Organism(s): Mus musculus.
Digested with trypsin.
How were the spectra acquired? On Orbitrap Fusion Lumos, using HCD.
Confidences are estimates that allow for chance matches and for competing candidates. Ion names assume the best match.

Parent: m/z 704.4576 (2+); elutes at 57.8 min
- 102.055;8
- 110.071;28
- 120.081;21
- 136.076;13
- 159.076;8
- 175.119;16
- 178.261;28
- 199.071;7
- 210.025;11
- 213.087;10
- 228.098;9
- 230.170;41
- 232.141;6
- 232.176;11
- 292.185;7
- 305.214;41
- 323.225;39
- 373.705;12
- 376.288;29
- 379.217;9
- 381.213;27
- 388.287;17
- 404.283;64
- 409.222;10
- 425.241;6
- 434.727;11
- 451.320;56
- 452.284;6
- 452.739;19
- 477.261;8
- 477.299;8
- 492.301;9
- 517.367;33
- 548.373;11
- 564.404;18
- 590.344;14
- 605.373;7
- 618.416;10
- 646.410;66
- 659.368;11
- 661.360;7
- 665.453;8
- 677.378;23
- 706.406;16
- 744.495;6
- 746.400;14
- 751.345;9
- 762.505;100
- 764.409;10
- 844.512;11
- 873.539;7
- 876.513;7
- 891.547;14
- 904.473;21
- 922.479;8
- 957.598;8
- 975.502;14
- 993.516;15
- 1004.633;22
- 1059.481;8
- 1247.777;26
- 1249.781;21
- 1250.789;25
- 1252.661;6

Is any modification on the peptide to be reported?
Yes. Present: a TMTpro tag on the N-terminus and a TMTpro tag on K7.

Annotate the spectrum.
| m/z | ion |
|---|---|
| 102.055 | imm(E) |
| 305.214 | cleaved tag |
| 376.288 | a1 |
| 404.283 | b1 |
| 451.320 | y1 |
| 517.367 | b2 |
| 564.404 | y2 |
| 618.416 | a3 |
| 646.410 | b3 |
| 665.453 | y3 |
| 744.495 | y4-H2O |
| 762.505 | y4 |
| 844.512 | b5 |
| 873.539 | y5-H2O |
| 891.547 | y5 |
| 957.598 | b6 |
| 1004.633 | y6 |

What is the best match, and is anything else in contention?
(tmtpro)-VLEPTLK(tmtpro), high, 99%

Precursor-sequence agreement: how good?
m/z calculated: 704.4570. Resulting error: +0.9 ppm.

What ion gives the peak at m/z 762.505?
m/z 762.505 is assigned as y4, that is, the last 4 residues (PTLK), charge 1+.

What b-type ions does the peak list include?
b1, b2, b3, b5 and b6.